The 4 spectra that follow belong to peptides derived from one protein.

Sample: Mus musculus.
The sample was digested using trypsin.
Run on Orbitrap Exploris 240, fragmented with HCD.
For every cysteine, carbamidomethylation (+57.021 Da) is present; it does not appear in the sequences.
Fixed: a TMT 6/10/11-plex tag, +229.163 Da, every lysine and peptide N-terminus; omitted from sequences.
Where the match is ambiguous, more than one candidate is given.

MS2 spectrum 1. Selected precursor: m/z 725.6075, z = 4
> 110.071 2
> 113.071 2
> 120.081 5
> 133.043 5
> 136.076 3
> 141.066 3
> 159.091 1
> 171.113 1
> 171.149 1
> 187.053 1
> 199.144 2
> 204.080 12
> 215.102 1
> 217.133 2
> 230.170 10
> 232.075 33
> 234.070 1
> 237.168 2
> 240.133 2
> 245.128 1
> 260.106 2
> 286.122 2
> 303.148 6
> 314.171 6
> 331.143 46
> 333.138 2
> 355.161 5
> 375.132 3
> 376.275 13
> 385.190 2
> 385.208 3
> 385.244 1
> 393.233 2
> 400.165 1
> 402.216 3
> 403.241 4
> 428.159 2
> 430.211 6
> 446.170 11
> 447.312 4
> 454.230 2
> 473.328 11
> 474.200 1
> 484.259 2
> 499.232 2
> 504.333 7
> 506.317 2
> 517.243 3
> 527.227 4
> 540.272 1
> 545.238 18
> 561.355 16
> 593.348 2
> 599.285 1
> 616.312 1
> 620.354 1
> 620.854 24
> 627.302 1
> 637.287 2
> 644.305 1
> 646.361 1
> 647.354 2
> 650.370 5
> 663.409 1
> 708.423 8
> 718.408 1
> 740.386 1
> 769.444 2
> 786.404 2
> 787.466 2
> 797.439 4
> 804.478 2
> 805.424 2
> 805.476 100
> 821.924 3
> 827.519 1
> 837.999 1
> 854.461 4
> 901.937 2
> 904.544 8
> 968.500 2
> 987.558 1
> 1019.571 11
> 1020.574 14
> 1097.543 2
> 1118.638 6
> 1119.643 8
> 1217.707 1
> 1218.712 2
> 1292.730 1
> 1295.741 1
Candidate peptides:
#1 YISGFGNECASEDPRCPGSLPK [0.99]
Annotation: 620.854: y9^2 | 376.275: y1 | 473.328: y2 | 230.170: whole tag | 120.081: imm(F) | 650.370: b4 | 133.043: imm(C(cam)) | 797.439: b5 | 854.461: b6 | 136.076: imm(Y) | 821.924: y13^2 | 593.348: b3 | 506.317: b2 | 901.937: y14^2 | 786.404: y12^2 | 237.168: y2^2 | 393.233: b1 | 769.444: a5 | 1097.543: b8 | 968.500: b7 | 827.519: y6

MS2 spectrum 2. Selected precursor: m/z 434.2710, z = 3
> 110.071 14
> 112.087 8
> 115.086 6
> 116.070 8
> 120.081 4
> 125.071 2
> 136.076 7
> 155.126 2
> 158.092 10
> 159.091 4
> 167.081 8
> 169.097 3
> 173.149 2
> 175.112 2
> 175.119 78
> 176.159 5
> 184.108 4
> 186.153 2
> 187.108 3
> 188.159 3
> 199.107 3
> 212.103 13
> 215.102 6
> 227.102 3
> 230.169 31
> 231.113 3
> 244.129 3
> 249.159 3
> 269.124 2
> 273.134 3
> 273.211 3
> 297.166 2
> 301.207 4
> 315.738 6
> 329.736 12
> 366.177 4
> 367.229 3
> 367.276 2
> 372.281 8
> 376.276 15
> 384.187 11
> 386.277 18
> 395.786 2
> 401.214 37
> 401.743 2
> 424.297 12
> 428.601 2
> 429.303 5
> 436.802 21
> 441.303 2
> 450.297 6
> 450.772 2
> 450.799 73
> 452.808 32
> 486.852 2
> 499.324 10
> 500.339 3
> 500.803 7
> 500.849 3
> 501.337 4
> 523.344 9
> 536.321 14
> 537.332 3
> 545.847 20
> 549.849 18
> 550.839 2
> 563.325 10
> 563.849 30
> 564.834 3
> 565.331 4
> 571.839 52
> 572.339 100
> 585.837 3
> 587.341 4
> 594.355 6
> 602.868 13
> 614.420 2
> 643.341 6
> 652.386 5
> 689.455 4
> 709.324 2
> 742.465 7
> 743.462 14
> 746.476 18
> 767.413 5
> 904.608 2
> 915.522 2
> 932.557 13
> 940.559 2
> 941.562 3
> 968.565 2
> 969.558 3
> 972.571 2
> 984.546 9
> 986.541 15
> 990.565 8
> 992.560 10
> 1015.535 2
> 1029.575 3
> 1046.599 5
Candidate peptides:
#1 AKLEPER [0.98]
Annotation: 175.119: y1 | 450.799: b4^2 | 401.214: y3 | 230.169: whole tag | 563.849: b6^2 | 386.277: b3^2 | 329.736: b2^2 | 384.187: y3-NH3 | 499.324: b5^2 | 158.092: y1-NH3 | 112.087: imm(R-NH3) | 500.803: y6^2 | 643.341: y5 | 301.207: b1 | 273.211: a1

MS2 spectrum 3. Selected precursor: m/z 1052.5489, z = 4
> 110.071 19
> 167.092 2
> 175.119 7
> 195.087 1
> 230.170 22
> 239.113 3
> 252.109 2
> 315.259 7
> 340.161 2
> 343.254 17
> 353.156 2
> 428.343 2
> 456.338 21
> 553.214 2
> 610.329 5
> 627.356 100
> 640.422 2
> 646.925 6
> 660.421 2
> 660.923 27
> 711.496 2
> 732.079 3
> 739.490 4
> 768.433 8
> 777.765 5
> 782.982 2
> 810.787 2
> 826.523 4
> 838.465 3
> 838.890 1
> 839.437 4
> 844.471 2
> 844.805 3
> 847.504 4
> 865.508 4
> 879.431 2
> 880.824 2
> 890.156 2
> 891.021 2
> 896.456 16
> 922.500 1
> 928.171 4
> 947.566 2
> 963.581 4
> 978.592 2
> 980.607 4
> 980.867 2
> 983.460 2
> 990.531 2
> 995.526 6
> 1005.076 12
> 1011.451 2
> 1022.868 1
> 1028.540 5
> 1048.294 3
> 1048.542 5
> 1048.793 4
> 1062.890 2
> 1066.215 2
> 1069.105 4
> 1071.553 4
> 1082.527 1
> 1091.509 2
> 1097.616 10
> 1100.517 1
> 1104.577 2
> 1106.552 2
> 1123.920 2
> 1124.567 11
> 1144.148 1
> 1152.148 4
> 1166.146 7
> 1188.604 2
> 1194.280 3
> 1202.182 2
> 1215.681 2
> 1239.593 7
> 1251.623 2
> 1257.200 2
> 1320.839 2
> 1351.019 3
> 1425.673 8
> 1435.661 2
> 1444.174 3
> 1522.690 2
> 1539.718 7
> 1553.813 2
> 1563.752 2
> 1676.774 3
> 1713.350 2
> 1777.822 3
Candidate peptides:
#1 ILPSVSHKPFESIDQGHVTHNWDEVGPDPNQLR [0.99]
Annotation: 627.356: y5 | 660.923: b8^2 | 230.170: whole tag | 456.338: b2 | 110.071: imm(H) | 343.254: b1 | 896.456: y8 | 1005.076: b14^2 | 1124.567: y10 | 1097.616: b16^2 | 1425.673: y12 | 175.119: y1 | 1166.146: b17^2 | 315.259: a1 | 1239.593: y11 | 1539.718: y13 | 995.526: y9 | 1048.542: parent-NH3^4+i | 777.765: b17^3 | 1028.540: b23^3 | 610.329: y5-NH3 | 865.508: PSVSHK internal | 928.171: b21^3 | 826.523: b6 | 1048.793: parent-NH3^4+2i | 847.504: b11^2 | 839.437: y7 | 963.581: b7 | 739.490: b5 | 1069.105: b15^2 | 1071.553: b24^3 | 1194.280: b28^3 | 732.079: b16^3 | 844.805: b19^3+i | 1777.822: y15 | 1048.294: parent-NH3^4 | 1444.174: y25^2 | 239.113: TH internal | 1676.774: y14 | 428.343: a2 | 891.021: b12^2 | 1215.681: b18^2 | 640.422: b4 | 252.109: HN internal | 810.787: b18^3 | 947.566: b13^2 | 340.161: PNQ internal | 1320.839: b8 | 1104.577: b25^3 | 782.982: b10^2 | 1257.200: b19-H2O^2 | 167.092: GH-CO internal | 353.156: THN internal | 553.214: HNWD internal | 1091.509: y19-NH3^2 | 844.471: b19^3 | 890.156: b20^3 | 1435.661: y25-NH3^2 | 711.496: a5 | 1106.552: y10-H2O | 879.431: y8-NH3 | 1522.690: y13-NH3 | 838.890: y14^2 | 195.087: GH internal

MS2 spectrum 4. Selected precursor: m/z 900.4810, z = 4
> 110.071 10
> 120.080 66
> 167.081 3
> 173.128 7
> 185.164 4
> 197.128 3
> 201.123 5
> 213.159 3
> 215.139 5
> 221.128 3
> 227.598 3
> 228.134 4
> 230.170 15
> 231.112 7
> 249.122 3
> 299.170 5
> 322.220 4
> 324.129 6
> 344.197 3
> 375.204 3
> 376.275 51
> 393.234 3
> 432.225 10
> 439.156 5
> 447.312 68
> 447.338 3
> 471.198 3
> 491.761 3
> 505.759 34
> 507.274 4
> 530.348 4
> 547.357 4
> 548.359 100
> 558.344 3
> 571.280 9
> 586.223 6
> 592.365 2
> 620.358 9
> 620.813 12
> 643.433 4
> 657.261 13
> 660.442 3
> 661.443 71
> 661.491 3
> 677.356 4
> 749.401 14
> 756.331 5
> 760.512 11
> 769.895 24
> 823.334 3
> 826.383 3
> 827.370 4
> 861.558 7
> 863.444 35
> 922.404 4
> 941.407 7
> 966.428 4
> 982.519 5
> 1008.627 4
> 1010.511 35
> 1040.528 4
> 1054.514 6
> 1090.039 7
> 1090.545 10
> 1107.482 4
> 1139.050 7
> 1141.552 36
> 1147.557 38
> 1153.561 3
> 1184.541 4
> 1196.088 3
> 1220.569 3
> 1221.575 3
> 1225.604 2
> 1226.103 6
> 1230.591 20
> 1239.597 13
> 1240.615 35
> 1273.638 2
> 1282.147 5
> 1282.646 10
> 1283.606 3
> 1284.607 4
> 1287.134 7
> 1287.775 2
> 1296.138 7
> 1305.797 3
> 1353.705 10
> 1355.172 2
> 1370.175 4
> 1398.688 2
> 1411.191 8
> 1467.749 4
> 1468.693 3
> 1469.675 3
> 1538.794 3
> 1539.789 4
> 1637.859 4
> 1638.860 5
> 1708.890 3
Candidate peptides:
#1 YNLENFMVINAVAFDHADPSIFTVLTAK [0.99]
Annotation: 548.359: y3 | 661.443: y4 | 447.312: y2 | 120.080: imm(F) | 376.275: y1 | 1147.557: b18^2 | 1141.552: b7 | 1010.511: b6 | 863.444: b5 | 1240.615: b8 | 1230.591: b20-H2O^2 | 230.170: whole tag | 749.401: b4 | 1239.597: b20^2 | 760.512: y5 | 1090.545: b17^2+i | 110.071: imm(H) | 1353.705: b9 | 620.358: b3 | 1411.191: b23-H2O^2 | 1296.138: b21^2 | 1287.134: b21-H2O^2 | 1090.039: b17^2 | 231.112: FT-H2O internal | 861.558: y6 | 173.128: SI-CO internal | 1139.050: b18-NH3^2 | 324.129: DHA internal | 215.139: LT internal | 982.519: a6 | 201.123: SI internal | 1638.860: b12+i | 439.156: DHAD internal | 299.170: INA internal | 228.134: NL internal | 507.274: b2 | 1008.627: y7 | 530.348: y3-H2O | 1539.789: b11+i | 1637.859: b12 | 643.433: y4-H2O | 322.220: y4-H2O^2 | 1467.749: b10 | 185.164: VI-CO internal | 1708.890: b13 | 249.122: FT internal | 1196.088: b19^2 | 393.234: b1 | 213.159: VI internal | 344.197: MVI internal | 1538.794: b11 | 221.128: FT-CO internal | 471.198: AFDH internal | 197.128: LT-H2O internal | 1305.797: y10 | 592.365: a3 | 1287.775: y10-H2O

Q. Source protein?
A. Homogentisate 1,2-dioxygenase (Hgd, O09173).

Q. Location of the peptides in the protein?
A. YISGFGNECASEDPRCPGSLPK (6-27), ILPSVSHKPFESIDQGHVTHNWDEVGPDPNQLR (64-96), YNLENFMVINAVAFDHADPSIFTVLTAK (277-304), AKLEPER (384-390).

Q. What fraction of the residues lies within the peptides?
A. Of 445 residues, they cover 90 (20%).